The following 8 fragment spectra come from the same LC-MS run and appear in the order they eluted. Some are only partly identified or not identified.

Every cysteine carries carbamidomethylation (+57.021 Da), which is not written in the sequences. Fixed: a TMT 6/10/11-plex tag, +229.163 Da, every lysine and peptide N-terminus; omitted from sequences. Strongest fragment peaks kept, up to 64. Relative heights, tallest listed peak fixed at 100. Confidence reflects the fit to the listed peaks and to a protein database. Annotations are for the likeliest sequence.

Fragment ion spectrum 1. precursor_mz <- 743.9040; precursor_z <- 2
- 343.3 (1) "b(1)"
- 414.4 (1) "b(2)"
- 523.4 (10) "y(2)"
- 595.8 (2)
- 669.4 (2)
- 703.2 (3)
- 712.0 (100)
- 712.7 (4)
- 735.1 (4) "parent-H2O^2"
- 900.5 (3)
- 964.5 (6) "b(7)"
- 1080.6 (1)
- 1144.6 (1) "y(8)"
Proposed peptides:
* LASM(ox)SNDFK (0.90)

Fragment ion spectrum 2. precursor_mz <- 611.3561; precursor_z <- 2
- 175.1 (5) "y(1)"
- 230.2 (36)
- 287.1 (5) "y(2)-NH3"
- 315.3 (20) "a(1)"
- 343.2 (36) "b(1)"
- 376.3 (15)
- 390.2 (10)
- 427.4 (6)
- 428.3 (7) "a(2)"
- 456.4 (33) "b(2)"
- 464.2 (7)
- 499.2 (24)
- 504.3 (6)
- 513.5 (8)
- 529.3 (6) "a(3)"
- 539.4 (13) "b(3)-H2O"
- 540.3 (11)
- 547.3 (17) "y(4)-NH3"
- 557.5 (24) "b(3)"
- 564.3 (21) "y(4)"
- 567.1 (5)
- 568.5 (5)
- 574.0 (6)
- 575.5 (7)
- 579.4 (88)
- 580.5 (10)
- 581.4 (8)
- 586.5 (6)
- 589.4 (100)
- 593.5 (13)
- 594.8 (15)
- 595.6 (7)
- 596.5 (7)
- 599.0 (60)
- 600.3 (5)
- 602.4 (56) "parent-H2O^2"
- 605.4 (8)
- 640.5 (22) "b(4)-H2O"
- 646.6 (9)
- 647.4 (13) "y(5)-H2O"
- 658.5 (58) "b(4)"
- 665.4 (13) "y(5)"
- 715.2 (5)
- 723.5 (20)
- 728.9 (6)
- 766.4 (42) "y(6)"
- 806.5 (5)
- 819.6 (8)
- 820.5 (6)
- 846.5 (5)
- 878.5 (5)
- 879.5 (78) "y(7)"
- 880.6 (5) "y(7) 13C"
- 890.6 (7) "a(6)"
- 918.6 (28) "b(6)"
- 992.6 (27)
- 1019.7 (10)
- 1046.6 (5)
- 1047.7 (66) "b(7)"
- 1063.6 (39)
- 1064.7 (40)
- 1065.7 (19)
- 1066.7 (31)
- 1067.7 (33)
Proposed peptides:
* LLTTPYER (0.99)

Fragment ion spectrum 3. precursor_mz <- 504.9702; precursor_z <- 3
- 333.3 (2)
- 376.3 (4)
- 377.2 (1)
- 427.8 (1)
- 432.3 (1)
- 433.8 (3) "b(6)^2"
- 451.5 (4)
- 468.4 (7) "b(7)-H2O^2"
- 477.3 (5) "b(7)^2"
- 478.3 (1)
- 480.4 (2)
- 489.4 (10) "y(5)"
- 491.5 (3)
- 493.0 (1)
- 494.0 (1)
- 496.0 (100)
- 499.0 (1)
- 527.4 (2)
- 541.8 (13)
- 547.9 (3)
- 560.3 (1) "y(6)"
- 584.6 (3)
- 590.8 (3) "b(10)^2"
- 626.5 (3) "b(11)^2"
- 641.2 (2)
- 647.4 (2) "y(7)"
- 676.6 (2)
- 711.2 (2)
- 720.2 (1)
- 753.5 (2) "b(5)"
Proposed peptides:
* VVVPELSAGVASR (0.99)

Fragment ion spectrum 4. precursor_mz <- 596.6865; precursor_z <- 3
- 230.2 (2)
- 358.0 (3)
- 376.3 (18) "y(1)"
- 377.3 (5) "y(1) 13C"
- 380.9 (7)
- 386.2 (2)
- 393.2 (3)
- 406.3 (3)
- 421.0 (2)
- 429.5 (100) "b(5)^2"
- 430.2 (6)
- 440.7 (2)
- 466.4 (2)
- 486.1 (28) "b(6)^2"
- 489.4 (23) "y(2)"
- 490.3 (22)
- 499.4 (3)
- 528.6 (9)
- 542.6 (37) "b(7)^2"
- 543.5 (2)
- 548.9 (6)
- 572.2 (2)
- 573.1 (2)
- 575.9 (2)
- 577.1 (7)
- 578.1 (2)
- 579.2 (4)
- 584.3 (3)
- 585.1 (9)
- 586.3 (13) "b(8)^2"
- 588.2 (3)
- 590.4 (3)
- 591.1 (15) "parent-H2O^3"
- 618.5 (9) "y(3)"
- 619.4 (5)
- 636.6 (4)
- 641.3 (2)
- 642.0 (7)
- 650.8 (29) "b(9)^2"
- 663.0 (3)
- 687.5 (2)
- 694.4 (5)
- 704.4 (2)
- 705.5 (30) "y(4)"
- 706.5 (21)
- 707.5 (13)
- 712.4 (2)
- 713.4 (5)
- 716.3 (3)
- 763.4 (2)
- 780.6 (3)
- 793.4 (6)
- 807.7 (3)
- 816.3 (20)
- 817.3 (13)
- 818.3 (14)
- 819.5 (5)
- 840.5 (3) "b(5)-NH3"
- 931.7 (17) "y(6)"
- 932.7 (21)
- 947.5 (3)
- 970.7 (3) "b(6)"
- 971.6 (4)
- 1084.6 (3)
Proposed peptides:
* RPQMDLISELK (0.99)

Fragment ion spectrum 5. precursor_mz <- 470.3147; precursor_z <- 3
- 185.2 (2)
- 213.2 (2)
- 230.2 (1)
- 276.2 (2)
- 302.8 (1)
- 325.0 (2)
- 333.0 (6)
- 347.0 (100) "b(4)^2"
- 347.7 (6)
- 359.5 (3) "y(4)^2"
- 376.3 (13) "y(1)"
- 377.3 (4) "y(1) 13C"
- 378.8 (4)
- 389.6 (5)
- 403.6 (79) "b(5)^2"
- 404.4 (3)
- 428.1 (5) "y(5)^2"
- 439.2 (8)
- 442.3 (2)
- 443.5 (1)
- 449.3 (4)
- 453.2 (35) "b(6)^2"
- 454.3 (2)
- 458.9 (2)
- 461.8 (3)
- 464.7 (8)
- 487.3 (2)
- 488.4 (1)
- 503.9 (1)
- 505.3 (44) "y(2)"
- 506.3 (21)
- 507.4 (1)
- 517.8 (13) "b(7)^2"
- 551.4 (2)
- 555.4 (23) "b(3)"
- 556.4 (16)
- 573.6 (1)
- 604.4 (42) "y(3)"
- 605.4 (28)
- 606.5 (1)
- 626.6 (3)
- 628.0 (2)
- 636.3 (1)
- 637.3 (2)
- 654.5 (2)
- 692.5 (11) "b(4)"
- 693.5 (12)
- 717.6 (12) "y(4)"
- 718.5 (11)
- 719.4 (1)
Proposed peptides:
* VLLHLVEK (0.99)

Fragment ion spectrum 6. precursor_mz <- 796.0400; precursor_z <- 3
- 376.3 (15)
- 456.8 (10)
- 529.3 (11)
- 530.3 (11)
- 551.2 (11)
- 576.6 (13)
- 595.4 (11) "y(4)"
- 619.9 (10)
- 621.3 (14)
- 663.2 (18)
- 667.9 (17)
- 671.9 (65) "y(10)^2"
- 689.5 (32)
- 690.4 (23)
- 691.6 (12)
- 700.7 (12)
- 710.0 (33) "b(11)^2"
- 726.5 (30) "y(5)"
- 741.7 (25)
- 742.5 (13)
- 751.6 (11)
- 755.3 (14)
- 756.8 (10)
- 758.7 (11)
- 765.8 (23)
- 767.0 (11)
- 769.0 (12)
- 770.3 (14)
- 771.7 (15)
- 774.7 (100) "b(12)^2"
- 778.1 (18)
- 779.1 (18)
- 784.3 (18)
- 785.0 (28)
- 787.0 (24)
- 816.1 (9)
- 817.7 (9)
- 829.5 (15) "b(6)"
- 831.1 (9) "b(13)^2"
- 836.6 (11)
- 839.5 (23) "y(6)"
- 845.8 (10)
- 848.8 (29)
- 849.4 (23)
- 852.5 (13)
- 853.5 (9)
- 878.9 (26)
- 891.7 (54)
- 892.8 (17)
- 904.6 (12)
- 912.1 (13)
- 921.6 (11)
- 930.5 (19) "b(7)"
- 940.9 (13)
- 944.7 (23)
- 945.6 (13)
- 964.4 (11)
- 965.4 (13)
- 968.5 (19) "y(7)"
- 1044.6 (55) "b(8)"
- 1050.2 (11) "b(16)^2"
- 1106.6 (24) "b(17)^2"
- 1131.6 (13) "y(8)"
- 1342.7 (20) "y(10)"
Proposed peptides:
* AQDVDATNPNYEIMCM(ox)IR (0.70)
* AQDVDATNPNYEIM(ox)CMIR (0.30)
The peaks do not settle the modification site.

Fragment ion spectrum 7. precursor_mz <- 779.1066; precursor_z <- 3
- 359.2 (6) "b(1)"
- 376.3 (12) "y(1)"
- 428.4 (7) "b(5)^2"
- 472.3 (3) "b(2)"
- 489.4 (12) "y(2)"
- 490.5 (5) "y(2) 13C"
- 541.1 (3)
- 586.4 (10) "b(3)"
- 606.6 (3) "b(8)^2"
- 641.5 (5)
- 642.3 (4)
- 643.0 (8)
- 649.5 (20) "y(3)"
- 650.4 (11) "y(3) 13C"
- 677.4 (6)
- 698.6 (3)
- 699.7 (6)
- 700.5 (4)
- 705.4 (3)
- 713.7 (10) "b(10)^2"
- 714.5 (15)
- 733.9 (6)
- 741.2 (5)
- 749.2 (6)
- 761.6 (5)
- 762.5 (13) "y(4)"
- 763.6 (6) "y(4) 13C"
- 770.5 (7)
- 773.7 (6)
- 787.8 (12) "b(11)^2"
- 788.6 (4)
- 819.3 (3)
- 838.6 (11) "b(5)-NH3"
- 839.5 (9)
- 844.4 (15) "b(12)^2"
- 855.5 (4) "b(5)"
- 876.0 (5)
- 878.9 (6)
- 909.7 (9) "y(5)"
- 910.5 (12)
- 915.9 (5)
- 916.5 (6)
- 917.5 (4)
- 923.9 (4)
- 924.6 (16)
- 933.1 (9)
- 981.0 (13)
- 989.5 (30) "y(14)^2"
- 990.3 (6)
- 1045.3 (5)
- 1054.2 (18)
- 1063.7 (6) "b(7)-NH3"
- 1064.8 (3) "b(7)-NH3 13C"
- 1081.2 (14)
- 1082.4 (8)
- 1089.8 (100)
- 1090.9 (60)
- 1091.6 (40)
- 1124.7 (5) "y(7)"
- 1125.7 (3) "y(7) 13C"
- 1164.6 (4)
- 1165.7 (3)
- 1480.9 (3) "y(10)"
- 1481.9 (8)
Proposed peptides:
* EINLRPQMSQFLCLK (0.99)

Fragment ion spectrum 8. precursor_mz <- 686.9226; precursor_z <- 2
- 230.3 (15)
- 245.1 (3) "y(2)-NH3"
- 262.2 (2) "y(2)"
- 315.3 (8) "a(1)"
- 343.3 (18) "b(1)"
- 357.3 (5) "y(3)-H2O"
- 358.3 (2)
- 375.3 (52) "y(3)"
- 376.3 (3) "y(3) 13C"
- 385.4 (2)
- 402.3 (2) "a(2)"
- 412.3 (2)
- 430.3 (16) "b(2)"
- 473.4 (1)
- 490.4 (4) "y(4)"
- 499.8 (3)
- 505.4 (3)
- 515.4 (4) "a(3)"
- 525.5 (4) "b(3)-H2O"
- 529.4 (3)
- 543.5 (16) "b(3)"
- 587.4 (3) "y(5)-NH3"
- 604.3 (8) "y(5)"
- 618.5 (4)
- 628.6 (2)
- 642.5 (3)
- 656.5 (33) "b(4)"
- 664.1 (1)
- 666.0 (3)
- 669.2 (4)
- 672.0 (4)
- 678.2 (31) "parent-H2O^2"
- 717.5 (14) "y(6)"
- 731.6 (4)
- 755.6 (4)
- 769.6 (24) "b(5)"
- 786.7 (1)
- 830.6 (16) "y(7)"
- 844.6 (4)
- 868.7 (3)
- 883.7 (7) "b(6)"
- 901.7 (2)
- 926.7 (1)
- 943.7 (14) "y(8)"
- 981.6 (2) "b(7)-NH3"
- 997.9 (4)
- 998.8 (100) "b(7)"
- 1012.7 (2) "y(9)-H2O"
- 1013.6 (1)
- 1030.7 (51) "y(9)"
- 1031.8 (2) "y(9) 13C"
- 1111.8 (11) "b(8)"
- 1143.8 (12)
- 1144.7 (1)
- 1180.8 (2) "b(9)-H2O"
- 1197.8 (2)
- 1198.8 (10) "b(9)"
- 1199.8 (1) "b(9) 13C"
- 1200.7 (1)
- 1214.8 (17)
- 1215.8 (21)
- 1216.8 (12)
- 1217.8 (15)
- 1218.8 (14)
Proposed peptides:
* LSLLLNDISR (0.99)

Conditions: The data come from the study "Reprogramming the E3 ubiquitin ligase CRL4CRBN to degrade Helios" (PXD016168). The sample was obtained from Homo sapiens. The enzyme used for digestion was trypsin. Precursors were fragmented using CID; instrument: Orbitrap Fusion Lumos. MS2 resolution: low (0.5 m/z tolerance).